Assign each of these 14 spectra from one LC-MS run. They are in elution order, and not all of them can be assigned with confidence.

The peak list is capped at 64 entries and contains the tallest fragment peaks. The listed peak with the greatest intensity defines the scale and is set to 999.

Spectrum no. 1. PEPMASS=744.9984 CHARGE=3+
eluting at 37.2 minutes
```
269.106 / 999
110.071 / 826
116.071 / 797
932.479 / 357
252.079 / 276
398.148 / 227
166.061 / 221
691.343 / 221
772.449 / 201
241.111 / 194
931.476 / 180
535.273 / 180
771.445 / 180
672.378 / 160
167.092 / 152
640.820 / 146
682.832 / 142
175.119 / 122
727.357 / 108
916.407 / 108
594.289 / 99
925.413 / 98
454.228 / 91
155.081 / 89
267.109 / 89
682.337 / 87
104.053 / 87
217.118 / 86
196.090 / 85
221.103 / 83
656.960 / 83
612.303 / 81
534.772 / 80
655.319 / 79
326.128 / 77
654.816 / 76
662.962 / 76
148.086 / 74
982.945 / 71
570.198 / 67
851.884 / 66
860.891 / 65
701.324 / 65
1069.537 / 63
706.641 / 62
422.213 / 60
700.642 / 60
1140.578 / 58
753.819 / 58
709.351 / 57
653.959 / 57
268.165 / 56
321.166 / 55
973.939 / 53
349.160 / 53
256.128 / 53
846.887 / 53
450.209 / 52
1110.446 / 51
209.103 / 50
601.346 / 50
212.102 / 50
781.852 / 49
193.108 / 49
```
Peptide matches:
#1 MHEGDEGPGH(+57.02)HHKPGLGEGTP - 0.10
#2 MHEGDEGPGHH(+57.02)HKPGLGEGTP - 0.10
#3 MHEGDEGPGHHH(+57.02)KPGLGEGTP - 0.10
Localization is not certain.
Ion assignments for the first candidate: 104.053 imm M, 110.071 imm H, 116.071 y1, 155.081 GP internal, 212.102 GPG internal, 217.118 y2, 241.111 a2, 256.128 y3-H2O, 267.109 HE internal, 268.165 PGL internal, 269.106 b2, 349.160 PGH(+57.02) internal, 398.148 b3, 454.228 PGLGE internal, 570.198 b5, 612.303 y7-H2O, 701.324 y20^3, 709.351 y8-H2O, 727.357 y8, 753.819 b13^2, 973.939 y19-H2O^2, 982.945 y19^2

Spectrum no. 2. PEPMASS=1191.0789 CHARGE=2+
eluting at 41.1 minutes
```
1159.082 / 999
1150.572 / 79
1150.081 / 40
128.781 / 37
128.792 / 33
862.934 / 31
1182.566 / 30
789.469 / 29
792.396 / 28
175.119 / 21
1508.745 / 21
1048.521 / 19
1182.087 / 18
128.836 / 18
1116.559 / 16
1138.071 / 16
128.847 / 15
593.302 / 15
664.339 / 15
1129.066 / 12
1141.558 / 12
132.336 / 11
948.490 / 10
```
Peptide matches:
#1 IVGGHEAQPHSRPYMASLQM(+15.99)R - 0.30
#2 IVGGHEAQPHSRPYM(+15.99)ASLQMR - 0.30
Localization is not certain.
Ion assignments for the first candidate: 175.119 y1, 593.302 b6, 664.339 b7, 792.396 b8, 1048.521 y9-CH4SO, 1159.082 p-CH4SO^2, 1182.087 p-H2O^2, 1182.566 p-NH3^2

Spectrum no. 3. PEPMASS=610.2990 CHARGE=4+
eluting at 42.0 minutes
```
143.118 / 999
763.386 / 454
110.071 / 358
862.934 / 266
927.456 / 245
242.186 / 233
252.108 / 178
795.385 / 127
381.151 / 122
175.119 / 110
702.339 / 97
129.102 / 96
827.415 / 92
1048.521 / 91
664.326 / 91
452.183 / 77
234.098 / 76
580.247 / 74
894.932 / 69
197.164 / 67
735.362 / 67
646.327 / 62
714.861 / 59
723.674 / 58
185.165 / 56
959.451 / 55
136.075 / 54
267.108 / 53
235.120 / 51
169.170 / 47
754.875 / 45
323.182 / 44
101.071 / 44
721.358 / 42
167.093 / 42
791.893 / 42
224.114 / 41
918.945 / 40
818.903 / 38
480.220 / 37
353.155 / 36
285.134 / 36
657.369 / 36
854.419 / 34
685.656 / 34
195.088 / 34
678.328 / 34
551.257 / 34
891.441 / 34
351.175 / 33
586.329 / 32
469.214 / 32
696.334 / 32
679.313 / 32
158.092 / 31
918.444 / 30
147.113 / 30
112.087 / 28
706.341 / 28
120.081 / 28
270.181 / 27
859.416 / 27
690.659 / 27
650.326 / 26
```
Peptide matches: not identified

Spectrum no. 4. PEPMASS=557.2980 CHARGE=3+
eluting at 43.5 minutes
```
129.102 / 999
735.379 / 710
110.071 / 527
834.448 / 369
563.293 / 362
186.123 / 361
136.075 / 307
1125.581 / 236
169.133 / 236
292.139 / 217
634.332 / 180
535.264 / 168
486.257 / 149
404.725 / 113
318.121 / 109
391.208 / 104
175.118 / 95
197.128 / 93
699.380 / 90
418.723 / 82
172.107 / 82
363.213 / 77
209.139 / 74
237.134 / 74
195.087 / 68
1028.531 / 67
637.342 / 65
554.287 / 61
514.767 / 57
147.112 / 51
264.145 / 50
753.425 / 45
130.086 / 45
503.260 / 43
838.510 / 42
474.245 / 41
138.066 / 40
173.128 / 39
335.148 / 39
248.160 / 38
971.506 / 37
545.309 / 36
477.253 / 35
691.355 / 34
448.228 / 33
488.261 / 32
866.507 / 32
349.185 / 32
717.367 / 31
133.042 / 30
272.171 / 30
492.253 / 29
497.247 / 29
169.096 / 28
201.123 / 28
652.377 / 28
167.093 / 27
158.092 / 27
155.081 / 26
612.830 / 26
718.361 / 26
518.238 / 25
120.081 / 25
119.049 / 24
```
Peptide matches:
#1 YGKPVPGHVTVSIC(+57.02)R - 0.99
Ion assignments: 110.071 imm H, 133.042 imm C(cam), 136.075 imm Y, 155.081 PG internal, 158.092 y1-NH3, 167.093 GH-CO internal, 169.133 PV-CO internal, 173.128 VT-CO internal, 175.118 y1, 186.123 GK internal, 195.087 GH internal, 197.128 PV internal, 201.123 VT internal, 209.139 HV-CO internal, 237.134 HV internal, 292.139 PGH internal, 318.121 y2-NH3, 335.148 y2, 349.185 b3, 391.208 VPGH internal, 418.723 b8^2, 448.228 y3, 477.253 y8-H2O^2, 486.257 y8^2, 488.261 PVPGH internal, 492.253 PGHVT internal, 514.767 y9^2, 518.238 y4-NH3, 535.264 y4, 545.309 b5, 554.287 y10-H2O^2, 563.293 y10^2, 612.830 y11^2, 634.332 y5, 699.380 b7, 717.367 y6-H2O, 735.379 y6, 834.448 y7, 971.506 y8, 1028.531 y9, 1125.581 y10

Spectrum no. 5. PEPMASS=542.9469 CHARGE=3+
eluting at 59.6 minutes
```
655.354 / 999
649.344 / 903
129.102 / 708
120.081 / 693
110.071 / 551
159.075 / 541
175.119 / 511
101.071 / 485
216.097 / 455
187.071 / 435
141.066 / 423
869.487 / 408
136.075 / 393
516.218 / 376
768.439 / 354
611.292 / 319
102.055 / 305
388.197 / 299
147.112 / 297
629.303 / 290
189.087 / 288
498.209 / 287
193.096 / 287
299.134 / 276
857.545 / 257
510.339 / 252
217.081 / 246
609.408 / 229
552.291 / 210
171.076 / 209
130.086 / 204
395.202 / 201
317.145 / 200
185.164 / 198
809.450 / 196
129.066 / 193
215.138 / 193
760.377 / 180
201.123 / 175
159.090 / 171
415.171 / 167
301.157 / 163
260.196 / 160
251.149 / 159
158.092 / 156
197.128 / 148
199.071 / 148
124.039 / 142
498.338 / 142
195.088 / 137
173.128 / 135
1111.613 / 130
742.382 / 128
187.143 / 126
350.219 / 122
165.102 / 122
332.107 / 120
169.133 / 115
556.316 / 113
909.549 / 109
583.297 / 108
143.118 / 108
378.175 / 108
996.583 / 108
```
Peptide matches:
#1 GELSEDSSNVVHLIK - 0.99
Ion assignments: 102.055 imm E, 110.071 imm H, 129.102 y1-H2O, 130.086 y1-NH3, 147.112 y1, 159.075 a2, 187.071 b2, 187.143 y3^2, 260.196 y2, 510.339 y4, 609.408 y5, 909.549 y8, 996.583 y9, 1111.613 y10

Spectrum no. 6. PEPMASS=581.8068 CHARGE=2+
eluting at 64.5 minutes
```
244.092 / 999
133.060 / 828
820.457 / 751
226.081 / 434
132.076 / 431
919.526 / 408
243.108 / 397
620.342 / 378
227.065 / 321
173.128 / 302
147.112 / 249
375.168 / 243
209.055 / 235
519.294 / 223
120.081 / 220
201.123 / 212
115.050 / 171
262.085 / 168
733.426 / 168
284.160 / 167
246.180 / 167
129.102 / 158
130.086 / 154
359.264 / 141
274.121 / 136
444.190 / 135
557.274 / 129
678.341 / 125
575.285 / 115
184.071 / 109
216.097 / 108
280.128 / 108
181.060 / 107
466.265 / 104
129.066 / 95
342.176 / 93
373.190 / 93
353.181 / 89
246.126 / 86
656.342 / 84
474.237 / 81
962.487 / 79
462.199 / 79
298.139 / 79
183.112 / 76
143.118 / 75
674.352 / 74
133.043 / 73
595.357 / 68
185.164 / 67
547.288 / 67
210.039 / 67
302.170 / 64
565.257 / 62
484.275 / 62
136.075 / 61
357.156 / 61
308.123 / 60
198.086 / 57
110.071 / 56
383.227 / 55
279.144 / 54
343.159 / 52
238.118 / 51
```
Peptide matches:
#1 N(+0.98)QVSLTC(+57.02)LVK - 0.90
#2 NQ(+0.98)VSLTC(+57.02)LVK - 0.05
Localization is not certain.
Ion assignments for the first candidate: 129.102 y1-H2O, 130.086 y1-NH3, 133.043 imm C(cam), 147.112 y1, 173.128 SL-CO internal, 183.112 SL-H2O internal, 201.123 SL internal, 216.097 a2, 226.081 b2-H2O, 227.065 b2-NH3, 244.092 b2, 246.126 C(+57.02)L-CO internal, 246.180 y2, 262.085 TC(+57.02) internal, 274.121 C(+57.02)L internal, 284.160 SLT-H2O internal, 302.170 SLT internal, 343.159 b3, 357.156 LTC(+57.02)-H2O internal, 359.264 y3, 373.190 C(+57.02)LV internal, 375.168 LTC(+57.02) internal, 462.199 SLTC(+57.02) internal, 474.237 TC(+57.02)LV internal, 519.294 y4, 620.342 y5, 733.426 y6, 820.457 y7, 919.526 y8

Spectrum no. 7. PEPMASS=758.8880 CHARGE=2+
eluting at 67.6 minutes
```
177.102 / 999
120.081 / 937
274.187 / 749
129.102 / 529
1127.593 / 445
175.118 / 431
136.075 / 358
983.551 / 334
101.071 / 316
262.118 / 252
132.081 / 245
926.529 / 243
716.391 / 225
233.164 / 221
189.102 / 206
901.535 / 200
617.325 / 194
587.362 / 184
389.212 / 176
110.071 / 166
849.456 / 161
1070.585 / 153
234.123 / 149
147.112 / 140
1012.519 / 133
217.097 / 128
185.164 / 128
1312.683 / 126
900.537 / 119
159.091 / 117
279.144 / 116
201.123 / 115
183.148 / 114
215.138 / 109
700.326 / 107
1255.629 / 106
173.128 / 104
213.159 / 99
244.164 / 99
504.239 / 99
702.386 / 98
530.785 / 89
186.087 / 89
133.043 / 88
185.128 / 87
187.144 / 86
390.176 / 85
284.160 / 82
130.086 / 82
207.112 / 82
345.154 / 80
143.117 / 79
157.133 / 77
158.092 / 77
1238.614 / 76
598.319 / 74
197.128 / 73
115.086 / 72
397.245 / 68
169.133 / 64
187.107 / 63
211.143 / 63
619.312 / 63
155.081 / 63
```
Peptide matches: not identified

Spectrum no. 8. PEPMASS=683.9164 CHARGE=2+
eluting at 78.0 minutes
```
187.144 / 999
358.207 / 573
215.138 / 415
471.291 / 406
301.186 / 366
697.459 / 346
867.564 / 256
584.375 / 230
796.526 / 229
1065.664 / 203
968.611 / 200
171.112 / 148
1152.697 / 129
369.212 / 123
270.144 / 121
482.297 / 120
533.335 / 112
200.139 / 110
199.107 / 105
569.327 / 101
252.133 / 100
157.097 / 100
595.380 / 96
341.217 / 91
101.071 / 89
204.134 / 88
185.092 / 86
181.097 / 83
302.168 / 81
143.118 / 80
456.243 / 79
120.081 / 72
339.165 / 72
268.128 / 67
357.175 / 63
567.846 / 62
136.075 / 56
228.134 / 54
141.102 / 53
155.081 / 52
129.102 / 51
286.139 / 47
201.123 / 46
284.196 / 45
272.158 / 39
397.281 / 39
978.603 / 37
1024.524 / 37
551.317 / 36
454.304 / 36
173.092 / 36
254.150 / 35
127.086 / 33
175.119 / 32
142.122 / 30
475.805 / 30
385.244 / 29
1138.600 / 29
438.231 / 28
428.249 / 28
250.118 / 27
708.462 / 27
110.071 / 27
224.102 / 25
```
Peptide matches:
#1 ATVILHAVRIDR as its M+3 isotope - 0.15
#2 RALRELGSVPLR - 0.10
The fragments do not clearly separate these candidates.
Ion assignments for the first candidate: 110.071 imm H, 155.081 b2-H2O, 173.092 b2, 175.119 y1, 254.150 b3-H2O, 272.158 b3, 385.244 b4

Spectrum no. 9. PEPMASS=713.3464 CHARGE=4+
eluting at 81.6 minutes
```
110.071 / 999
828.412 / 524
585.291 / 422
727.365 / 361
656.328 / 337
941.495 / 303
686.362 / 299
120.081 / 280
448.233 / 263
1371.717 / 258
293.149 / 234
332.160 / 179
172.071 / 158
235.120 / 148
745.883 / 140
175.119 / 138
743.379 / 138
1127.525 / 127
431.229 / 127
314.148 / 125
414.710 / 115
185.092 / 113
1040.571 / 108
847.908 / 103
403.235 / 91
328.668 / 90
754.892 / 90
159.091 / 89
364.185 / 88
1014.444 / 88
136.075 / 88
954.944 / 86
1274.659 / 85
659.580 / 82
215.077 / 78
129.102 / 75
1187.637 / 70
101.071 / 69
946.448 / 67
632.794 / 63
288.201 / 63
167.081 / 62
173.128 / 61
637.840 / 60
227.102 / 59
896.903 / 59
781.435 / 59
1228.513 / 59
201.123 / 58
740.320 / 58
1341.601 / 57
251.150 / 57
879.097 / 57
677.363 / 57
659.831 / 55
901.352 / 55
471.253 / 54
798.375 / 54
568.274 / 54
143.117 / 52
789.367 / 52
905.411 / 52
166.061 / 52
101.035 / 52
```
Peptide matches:
#1 KDASGITC(+57.02)GGIYIGGC(+57.02)WILTAAHC(+57.02)LR - 0.90
Ion assignments: 110.071 imm H, 136.075 imm Y, 159.091 imm W, 175.119 y1, 227.102 b2-NH3, 288.201 y2, 293.149 y4^2, 328.668 y5^2, 364.185 y6^2, 414.710 y7^2, 448.233 y3, 471.253 y8^2, 585.291 y4, 656.328 y5, 659.831 b13-H2O^2, 727.365 y6, 828.412 y7, 941.495 y8, 946.448 b18-H2O^2

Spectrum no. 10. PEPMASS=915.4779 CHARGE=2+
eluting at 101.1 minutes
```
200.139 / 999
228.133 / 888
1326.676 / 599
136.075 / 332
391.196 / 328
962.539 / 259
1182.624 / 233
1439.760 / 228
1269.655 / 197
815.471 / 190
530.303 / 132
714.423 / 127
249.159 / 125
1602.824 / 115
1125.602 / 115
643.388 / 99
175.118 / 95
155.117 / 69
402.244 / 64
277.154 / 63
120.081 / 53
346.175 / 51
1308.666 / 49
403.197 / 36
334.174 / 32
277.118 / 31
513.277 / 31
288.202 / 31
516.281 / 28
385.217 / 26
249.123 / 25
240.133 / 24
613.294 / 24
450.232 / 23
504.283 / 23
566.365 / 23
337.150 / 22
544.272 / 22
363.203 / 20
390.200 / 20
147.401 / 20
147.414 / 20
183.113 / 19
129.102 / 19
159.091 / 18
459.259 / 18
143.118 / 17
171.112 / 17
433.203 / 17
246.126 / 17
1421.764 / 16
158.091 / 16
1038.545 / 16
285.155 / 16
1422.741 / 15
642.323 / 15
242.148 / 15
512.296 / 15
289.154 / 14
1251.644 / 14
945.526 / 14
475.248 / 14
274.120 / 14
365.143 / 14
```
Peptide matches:
#1 (+57.02)-VSFLGAQLPPEVAAM(+15.99)AR - 0.40
Ion assignments: 120.081 imm F, 129.102 a1, 158.091 y1-NH3, 175.118 y1, 242.148 LGA internal, 363.203 a3, 391.196 b3, 504.283 b4, 1251.644 y12-H2O, 1269.655 y12, 1308.666 y13-H2O, 1326.676 y13, 1421.764 y14-H2O, 1422.741 y14-NH3, 1439.760 y14

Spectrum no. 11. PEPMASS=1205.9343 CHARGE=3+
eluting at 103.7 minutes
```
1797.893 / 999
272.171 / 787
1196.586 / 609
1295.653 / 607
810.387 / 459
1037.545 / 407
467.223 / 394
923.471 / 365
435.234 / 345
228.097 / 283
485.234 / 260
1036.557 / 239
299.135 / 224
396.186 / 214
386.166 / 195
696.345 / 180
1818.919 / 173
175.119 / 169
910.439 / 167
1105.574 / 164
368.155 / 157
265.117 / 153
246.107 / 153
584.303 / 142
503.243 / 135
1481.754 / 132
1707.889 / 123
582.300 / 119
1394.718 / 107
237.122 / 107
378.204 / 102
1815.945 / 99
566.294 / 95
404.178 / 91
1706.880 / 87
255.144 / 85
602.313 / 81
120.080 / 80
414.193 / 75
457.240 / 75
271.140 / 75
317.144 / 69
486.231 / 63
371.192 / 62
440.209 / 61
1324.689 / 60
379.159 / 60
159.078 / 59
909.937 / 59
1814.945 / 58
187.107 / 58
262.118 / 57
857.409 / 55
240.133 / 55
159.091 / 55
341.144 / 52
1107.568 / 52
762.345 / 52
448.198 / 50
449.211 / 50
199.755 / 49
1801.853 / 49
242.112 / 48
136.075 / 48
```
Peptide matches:
#1 GC(+57.02)SEAGSASLEPLSSSRAAAGC(+57.02)LNQVPLSPFLAGPR as its M+1 isotope - 0.30
#2 LYYKEEGQQENGPIFLDTKDLLYTLSGLDPR - 0.20
The fragments do not clearly separate these candidates.
Ion assignments for the first candidate: 120.080 imm F, 175.119 y1, 255.144 y2-NH3, 272.171 y2, 1707.889 y16-H2O

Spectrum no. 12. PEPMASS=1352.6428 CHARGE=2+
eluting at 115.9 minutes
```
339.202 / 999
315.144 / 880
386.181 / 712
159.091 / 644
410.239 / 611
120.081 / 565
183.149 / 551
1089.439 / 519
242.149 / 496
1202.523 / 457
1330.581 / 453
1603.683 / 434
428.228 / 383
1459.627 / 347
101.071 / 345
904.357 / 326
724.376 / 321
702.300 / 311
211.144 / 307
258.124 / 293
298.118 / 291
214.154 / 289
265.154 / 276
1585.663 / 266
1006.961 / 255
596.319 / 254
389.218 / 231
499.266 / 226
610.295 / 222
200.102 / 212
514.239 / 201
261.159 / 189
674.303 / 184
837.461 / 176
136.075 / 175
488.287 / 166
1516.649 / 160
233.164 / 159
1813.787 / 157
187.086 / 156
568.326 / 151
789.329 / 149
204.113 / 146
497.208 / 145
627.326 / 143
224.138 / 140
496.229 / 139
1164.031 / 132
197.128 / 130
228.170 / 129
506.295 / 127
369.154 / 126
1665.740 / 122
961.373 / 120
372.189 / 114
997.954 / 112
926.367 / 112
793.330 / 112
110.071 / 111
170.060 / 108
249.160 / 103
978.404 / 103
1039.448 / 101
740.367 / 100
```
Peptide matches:
#1 YLC(+57.02)GAHSDGQLQEGSPIQAWQLFV - 0.99
Ion assignments: 101.071 imm Q, 110.071 imm H, 120.081 imm F, 136.075 imm Y, 159.091 imm W, 249.160 a2, 265.154 y2, 339.202 PIQ internal, 386.181 QAW internal, 389.218 QLF internal, 410.239 PIQA internal, 428.228 WQL internal, 488.287 y4-H2O, 499.266 IQAW internal, 506.295 y4, 514.239 QAWQ internal, 596.319 PIQAW internal, 674.303 a6, 702.300 b6, 724.376 PIQAWQ internal, 789.329 b7, 793.330 b15-H2O^2, 904.357 b8, 961.373 b9, 997.954 b19-H2O^2, 1006.961 b19^2, 1089.439 b10, 1164.031 b21^2, 1202.523 b11, 1330.581 b12, 1459.627 b13, 1516.649 b14, 1585.663 b15-H2O, 1603.683 b15, 1813.787 b17

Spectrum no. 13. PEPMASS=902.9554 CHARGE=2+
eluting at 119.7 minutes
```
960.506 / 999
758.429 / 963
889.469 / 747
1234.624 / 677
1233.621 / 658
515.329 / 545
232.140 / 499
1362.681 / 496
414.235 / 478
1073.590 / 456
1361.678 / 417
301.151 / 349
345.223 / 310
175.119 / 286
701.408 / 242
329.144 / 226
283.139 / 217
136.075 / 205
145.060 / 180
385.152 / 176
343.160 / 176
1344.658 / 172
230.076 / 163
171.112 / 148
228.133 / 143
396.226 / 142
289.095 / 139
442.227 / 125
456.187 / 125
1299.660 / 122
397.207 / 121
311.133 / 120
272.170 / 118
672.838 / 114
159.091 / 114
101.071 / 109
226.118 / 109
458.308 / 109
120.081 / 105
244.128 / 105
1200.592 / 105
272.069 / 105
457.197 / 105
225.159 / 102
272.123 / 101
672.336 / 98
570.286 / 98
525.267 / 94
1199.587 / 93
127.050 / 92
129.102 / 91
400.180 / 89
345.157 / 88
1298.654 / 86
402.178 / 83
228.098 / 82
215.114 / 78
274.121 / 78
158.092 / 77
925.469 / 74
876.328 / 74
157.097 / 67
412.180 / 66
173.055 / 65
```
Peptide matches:
#1 LGDGQMAGIDLSELLDR as its M+2 isotope - 0.45
#2 M(+15.99)RVGPVRSAMSGASQPR as its M+2 isotope - 0.15
The fragments do not clearly separate these candidates.
Ion assignments for the first candidate: 101.071 imm Q, 158.092 y1-NH3, 171.112 b2, 175.119 y1, 343.160 b4, 960.506 y8, 1073.590 y9

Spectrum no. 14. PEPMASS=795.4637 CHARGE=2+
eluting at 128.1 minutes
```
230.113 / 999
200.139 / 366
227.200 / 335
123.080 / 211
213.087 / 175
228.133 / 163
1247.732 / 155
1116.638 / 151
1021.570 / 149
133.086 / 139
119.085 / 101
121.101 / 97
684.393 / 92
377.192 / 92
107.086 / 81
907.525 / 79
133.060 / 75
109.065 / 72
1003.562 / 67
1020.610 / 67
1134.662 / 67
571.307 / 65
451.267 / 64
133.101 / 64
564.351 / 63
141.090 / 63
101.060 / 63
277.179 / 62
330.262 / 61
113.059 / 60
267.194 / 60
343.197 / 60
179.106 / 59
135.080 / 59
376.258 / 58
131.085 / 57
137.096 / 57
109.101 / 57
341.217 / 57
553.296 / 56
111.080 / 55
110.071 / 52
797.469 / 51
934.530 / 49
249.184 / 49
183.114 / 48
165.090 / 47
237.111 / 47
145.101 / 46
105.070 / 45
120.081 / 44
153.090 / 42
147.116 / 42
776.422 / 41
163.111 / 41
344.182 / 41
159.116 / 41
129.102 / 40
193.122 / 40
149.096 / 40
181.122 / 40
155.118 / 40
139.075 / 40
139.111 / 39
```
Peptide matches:
#1 NIITEIIHSILLPN - 0.99
Ion assignments: 110.071 imm H, 133.060 y1, 200.139 a2, 213.087 y2-NH3, 228.133 b2, 230.113 y2, 341.217 b3, 343.197 y3, 344.182 ITE internal, 451.267 IIHS internal, 553.296 b5-H2O, 571.307 b5, 684.393 b6, 776.422 y7-NH3, 797.469 b7, 934.530 b8, 1003.562 b9-H2O, 1021.570 b9, 1116.638 b10-H2O, 1247.732 b11

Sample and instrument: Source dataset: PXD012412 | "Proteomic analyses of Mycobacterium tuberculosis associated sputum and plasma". Organisms in this study: Mycobacterium tuberculosis and Homo sapiens. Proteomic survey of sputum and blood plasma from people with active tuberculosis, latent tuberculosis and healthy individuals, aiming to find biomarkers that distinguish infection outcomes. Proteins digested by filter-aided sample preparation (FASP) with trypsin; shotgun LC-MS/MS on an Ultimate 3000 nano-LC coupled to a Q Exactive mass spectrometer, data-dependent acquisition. Conditions of this sample: extract: FASP tryptic digest. The protease here was trypsin. The instrument in this experiment was Q Exactive; ions were fragmented by HCD.